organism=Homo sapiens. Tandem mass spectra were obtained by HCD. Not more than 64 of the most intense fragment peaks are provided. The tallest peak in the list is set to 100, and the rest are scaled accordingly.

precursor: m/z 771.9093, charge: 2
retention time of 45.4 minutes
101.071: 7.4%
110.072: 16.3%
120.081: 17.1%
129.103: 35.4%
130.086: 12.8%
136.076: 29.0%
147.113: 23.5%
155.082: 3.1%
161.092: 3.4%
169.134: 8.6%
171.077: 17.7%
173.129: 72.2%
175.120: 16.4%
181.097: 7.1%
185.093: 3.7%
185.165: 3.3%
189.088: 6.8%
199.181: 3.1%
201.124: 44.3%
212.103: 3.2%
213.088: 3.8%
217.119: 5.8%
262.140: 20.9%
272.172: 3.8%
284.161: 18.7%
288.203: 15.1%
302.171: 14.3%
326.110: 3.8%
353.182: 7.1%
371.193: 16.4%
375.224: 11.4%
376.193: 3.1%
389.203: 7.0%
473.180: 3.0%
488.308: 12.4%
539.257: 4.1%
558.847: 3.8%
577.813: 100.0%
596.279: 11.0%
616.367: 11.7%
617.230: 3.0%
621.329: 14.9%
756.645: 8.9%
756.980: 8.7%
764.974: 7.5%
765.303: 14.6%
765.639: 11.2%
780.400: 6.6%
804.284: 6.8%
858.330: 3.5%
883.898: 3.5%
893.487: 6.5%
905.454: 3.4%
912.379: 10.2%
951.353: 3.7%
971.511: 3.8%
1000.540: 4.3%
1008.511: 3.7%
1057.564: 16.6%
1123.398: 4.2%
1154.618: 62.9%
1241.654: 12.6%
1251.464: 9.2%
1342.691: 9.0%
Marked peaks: Q immonium 101.071 | y1-H2O+ 129.103 | y1-NH3+ 130.086 | y1+ 147.113 | internal PG 155.082 | internal TS-CO 161.092 | internal TS-H2O 171.077 | a2+ 173.129 | internal SP 185.093 | internal TS 189.088 | b2+ 201.124 | internal PGG 212.103 | y2+ 262.140 | b3-H2O+ 284.161 | b3+ 302.171 | b4-H2O+ 371.193 | y3+ 375.224 | b4+ 389.203 | y4+ 488.308 | internal PGGNNV 539.257 | y11++ 577.813 | y5+ 616.367 | y12++ 621.329 | y9+ 1000.540 | y10+ 1057.564 | y11+ 1154.618 | y12+ 1241.654 | y13+ 1342.691
Ranked matches:
1. SITSPGGNNVQLIDK (confidence 99%)
Modifications: none
Chemical formula: C65H111N19O24
Calculated mass: 1541.8049 Da
Share of listed intensity explained: 67%
From protein: SEC14-like protein 1 (SEC14L1, Q92503)
Neutral mass: 1541.804 Da